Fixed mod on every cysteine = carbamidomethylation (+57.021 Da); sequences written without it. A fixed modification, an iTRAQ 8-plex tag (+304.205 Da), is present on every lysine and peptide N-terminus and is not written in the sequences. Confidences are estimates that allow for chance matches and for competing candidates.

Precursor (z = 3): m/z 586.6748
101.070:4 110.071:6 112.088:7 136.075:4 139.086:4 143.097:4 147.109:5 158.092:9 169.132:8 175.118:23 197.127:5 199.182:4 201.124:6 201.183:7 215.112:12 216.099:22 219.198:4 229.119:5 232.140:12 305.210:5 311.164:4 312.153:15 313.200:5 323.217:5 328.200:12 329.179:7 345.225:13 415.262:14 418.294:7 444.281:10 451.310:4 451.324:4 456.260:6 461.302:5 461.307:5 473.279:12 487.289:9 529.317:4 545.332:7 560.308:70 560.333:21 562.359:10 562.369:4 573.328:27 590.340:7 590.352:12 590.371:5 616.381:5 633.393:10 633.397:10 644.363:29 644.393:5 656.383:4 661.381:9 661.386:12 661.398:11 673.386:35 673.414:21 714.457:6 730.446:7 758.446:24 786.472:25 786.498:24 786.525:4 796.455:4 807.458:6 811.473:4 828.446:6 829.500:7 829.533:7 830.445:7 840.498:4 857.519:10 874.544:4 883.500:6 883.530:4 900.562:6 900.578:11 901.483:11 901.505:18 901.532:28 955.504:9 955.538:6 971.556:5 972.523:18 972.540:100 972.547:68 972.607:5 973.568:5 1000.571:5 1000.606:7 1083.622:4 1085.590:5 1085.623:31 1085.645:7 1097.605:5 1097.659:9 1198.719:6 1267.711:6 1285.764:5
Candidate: REAPVDLLSQIGR - very high, 99%
Mods: only the fixed ones; Formula: C69[13C]7H132N23[15N]O23; Matched intensity: 57%; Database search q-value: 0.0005; Source protein: Transmembrane protein 109 (TMEM109, A0ABI8ANI3); Organism: Felis catus; Precursor neutral mass: 1757.003 Da; Order not shown by the fragments: none
Assigned peaks: Imm-Q (101.07), Imm-R-NH3 (112.09), y1-NH3 (158.09), internal-PV-CO (169.13), y1 (175.12), internal-PV (197.13), internal-LS (201.12), y2-NH3 (215.11), internal-SQ (216.10), internal-DL (229.12), y2 (232.14), intact tag (305.21), internal-PVD (312.15), y3-NH3 (328.20), internal-LSQ (329.18), y3 (345.23), y4-NH3 (456.26), b1 (461.31), y4 (473.28), y5 (560.31), a2 (562.36), b2-NH3 (573.33), b2 (590.35), a3 (633.40), b3-NH3 (644.36), y6-NH3 (656.38), b3 (661.40), y6 (673.39), a4 (730.45), b4 (758.45), y7 (786.47), b5-NH3 (840.50), b5 (857.52), y8-H2O (883.50), y8 (901.51), b6-NH3 (955.50), b6 (972.54), y9 (1000.57), b7 (1085.62), b8 (1198.72), b9-H2O (1267.71), b9 (1285.76)

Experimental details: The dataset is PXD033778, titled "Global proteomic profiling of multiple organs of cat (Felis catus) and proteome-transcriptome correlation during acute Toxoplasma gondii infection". The sample was obtained from Felis catus. Sample details: time: 7 days post-infection. Digest: trypsin. Instrument | TripleTOF 5600.